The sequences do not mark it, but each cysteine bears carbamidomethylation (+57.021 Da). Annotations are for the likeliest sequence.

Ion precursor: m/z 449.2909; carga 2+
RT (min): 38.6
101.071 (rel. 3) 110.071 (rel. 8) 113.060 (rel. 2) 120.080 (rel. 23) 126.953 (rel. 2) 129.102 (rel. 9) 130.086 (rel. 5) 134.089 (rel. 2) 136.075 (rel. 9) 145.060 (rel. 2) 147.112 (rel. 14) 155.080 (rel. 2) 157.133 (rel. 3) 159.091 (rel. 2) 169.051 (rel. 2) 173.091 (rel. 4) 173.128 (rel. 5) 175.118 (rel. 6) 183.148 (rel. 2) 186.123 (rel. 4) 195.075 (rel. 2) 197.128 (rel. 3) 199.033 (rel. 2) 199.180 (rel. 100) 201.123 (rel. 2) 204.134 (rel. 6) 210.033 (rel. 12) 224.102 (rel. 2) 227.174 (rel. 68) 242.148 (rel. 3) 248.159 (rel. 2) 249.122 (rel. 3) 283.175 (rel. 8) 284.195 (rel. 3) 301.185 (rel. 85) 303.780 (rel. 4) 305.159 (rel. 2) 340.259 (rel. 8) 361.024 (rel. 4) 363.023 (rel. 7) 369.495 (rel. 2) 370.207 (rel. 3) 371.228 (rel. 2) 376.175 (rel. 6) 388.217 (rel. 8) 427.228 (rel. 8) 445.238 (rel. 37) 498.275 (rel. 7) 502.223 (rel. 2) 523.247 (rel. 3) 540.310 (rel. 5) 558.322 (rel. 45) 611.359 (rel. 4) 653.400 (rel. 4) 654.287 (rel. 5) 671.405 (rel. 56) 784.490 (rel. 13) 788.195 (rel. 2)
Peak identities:
| m/z | ion |
|---|---|
| 147.112 | y1 |
| 204.134 | y2 |
| 301.185 | y3 |
| 388.217 | y4 |
| 445.238 | y5 |
| 558.322 | y6 |
| 671.405 | y7 |
| 784.490 | y8 |
| 227.174 | b2 |
| 340.259 | b3 |
| 129.102 | y1-H2O |
| 130.086 | y1-NH3 |
| 186.123 | y2-H2O |
| 283.175 | y3-H2O |
| 370.207 | y4-H2O |
| 427.228 | y5-H2O |
| 540.310 | y6-H2O |
| 653.400 | y7-H2O |
| 199.180 | a2 |
| 145.060 | GS internal |
| 155.080 | PG internal |
| 284.195 | ILG internal |
| 371.228 | ILGS internal |
Sequence: ILILGSPGK
Est. probability: 99%
Not ruled out: none close
Modifications: none
Intensity explained: 76%
Bonds covered: 8 of 8
Neutral mass: 896.567 Da
Residues whose order the peaks leave open: none

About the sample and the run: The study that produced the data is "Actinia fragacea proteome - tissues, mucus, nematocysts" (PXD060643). The sample was obtained from Actinia fragacea. Digestion enzyme: trypsin. Recorded with HCD fragmentation (instrument: Q Exactive HF).